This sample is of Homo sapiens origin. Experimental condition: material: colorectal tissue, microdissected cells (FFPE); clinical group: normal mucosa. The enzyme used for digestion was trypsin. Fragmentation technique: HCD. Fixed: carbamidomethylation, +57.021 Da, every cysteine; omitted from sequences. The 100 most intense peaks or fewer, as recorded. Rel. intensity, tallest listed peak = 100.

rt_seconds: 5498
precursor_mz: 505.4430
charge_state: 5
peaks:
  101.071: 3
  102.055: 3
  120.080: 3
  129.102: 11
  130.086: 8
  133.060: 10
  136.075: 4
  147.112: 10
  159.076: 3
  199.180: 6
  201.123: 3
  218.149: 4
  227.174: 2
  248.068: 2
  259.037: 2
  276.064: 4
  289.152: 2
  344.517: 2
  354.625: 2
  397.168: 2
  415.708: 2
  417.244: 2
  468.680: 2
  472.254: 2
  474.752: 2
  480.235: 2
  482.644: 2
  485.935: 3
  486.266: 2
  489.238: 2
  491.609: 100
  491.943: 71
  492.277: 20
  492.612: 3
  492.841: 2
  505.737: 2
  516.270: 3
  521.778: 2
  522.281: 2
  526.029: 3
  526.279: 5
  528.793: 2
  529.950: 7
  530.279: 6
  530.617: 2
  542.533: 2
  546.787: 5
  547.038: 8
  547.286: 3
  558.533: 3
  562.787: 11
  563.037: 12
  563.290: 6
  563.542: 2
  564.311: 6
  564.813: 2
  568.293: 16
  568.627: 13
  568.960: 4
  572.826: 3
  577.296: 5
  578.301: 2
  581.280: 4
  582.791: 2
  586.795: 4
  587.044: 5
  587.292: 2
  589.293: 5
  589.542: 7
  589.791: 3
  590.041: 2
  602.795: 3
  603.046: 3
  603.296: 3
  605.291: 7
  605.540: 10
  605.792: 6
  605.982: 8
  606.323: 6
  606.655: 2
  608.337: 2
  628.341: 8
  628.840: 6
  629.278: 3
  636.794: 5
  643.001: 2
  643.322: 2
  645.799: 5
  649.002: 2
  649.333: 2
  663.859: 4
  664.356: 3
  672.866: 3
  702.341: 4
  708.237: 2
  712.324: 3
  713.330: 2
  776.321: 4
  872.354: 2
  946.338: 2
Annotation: 101.071 imm Q, 102.055 imm E, 129.102 y1-H2O, 130.086 y1-NH3, 147.112 y1, 159.076 int AS, 199.180 int IL-CO, 201.123 y2-NH3, 218.149 y2, 227.174 int IL, 248.068 a2, 276.064 b2, 354.625 b5++, 417.244 y4, 468.680 b7++, 491.609 y13+++, 491.943 y13+++ M+1, 492.277 y13+++ M+2, 492.612 y13+++ M+3, 529.950 y14+++, 568.293 y15+++, 568.627 y15+++ M+1, 568.960 y15+++ M+2, 605.982 y16+++, 608.337 y11++, 649.002 y17+++, 649.333 y17+++ M+1, 708.237 b5, 872.354 b7-CH4SO
Candidates, best first:
1. DCM[Oxidation]RELDDTRASREEILAQAK, 99%
Backbone bonds with an ion: 10 of 20; Source protein: Myosin-9 (MYH9, P35579); Residues: 1649-1669; Species: Homo sapiens; Measured neutral mass: 2522.179 Da